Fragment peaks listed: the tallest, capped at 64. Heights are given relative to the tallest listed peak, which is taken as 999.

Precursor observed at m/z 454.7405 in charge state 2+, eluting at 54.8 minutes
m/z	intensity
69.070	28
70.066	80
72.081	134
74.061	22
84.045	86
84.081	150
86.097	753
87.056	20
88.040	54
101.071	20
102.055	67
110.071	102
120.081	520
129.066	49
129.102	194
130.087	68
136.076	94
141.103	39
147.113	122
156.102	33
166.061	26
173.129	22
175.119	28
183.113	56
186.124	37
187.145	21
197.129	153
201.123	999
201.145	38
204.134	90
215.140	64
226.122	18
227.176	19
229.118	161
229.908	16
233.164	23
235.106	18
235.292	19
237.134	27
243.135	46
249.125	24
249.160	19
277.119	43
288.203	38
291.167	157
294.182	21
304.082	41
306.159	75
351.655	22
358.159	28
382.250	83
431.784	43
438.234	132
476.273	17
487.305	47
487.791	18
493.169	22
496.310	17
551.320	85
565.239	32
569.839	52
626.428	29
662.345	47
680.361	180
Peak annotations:
* 147.113 = y1 +K
* 204.134 = y2 +G
* 291.167 = y3 +S
* 438.234 = y4 +F
* 551.320 = y5 +L
* 680.361 = y6 +E
* 229.118 = b2 +DI
* 358.159 = b3 +E
* 129.102 = y1-H2O
* 130.087 = y1-NH3
* 186.124 = y2-H2O
* 662.345 = y6-H2O
* 88.040 = a1
* 201.123 = a2
* 215.140 = internal IE-CO
* 235.106 = internal FS
* 243.135 = internal IE
* 84.045 = imm E-H2O
* 84.081 = imm K-NH3
* 86.097 = imm L/I
* 102.055 = imm E
* 120.081 = imm F
Top hit: DIELFSGK, probability 99%
Modifications: none
Monoisotopic mass: 907.4651 Da
Intensity explained: 70%
Backbone bonds with an ion: 6 of 7
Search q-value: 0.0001
Precursor neutral mass: 907.466 Da
Residues the ladder does not order: D1-I2

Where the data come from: Sample source (organism): Maribacter sp. MAR_2009_72. The study asks how particle-associated Maribacter strains degrade laminarin without a canonical polysaccharide utilization locus. Maribacter sp. MAR_2009_72 was grown on limiting casamino acids alone or with added laminarin, glucose or galactose, in triplicate cultures, and whole-cell proteomes were compared. Recorded for this sample: strain: MAR_2009_72 (DSM 29384); material: cells; medium: HaHa_100V with 0.3 g/L casamino acids; treatment: galactose; dose: 2 g/L; time: harvest at OD600 0.25. The sample was digested using trypsin. Instrument: Q Exactive HF, HCD.